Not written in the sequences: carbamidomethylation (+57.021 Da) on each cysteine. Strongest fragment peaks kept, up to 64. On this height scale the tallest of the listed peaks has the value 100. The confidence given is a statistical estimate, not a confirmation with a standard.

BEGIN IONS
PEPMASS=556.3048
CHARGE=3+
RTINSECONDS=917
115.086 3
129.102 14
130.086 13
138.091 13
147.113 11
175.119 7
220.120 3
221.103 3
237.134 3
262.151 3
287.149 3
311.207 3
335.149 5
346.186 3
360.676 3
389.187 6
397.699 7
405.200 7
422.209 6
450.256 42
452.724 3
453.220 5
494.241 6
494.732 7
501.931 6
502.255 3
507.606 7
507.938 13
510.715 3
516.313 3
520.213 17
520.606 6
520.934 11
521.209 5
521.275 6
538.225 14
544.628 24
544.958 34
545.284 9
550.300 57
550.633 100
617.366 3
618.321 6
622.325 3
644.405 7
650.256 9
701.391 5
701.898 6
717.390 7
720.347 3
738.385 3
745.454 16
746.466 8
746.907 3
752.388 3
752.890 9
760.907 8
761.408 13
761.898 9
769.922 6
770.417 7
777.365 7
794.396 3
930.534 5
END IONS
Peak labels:
147.11 y1
644.41 y5
745.45 y6
930.53 y8
701.39 y12^2+
769.92 y13^2+
794.40 b7
397.70 b7^2+
760.91 b13^2+
129.10 y1-H2O
130.09 y1-NH3
761.41 y13-NH3^2+
405.20 b3-NH3
720.35 b6-NH3
360.68 b6-NH3^2+
777.37 b7-NH3
389.19 b7-NH3^2+
452.72 b8-H2O^2+
453.22 b8-NH3^2+
752.39 b13-NH3^2+
550.30 parent-H2O^3+
550.63 parent-NH3^3+
701.90 y12^2+ isotope
770.42 y13^2+ isotope
Matches:
#1 QHRVSEGQTVRLEK (high, 99%)
Modifications: none; Molecular formula: C69H119N25O23; Calculated mass: 1665.8911 Da; Backbone bonds with an ion: 7 of 13; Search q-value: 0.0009; Measured neutral mass: 1665.893 Da; Residues whose order the peaks leave open: R3-E6, V10-E13

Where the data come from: Conditions of this sample: method: data-dependent acquisition. Digest: trypsin. Tandem mass spectra were obtained by HCD.